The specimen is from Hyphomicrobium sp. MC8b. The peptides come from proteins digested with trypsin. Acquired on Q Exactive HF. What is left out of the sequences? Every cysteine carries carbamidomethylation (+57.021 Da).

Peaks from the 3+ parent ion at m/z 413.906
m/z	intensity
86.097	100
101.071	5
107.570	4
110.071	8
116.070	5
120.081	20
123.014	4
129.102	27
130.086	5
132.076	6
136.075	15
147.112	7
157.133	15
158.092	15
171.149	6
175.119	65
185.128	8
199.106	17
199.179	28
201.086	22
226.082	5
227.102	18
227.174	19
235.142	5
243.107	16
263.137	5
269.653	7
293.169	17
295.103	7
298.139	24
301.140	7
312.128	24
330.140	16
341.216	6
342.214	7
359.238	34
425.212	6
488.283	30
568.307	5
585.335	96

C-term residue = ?
That is arginine (R).

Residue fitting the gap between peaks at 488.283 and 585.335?
The observed gap, 97.052, agrees with the residue mass of proline (P), 97.053.

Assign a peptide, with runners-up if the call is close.
IINQSVPEALR - confident

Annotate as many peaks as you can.
- 86.097: imm. L/I
- 101.071: imm. Q
- 157.133: internal AL-CO
- 158.092: y(1)-NH3
- 175.119: y(1)
- 185.128: internal AL
- 199.106: internal PE-CO
- 199.179: a(2)
- 201.086: internal EA
- 227.102: internal PE
- 227.174: b(2)
- 243.107: internal NQ
- 293.169: y(5)^2+
- 298.139: internal PEA
- 312.128: internal NQS-H2O
- 330.140: internal NQS
- 341.216: b(3)
- 342.214: y(3)-NH3
- 359.238: y(3)
- 488.283: y(4)
- 568.307: y(5)-NH3
- 585.335: y(5)

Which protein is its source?
Vitamin B12-dependent ribonucleotide reductase (SAMN04488557_1937, A0A1I7NFM8, Hyphomicrobium facile), residues 709 to 719 (other genes whose proteins hold it: 1).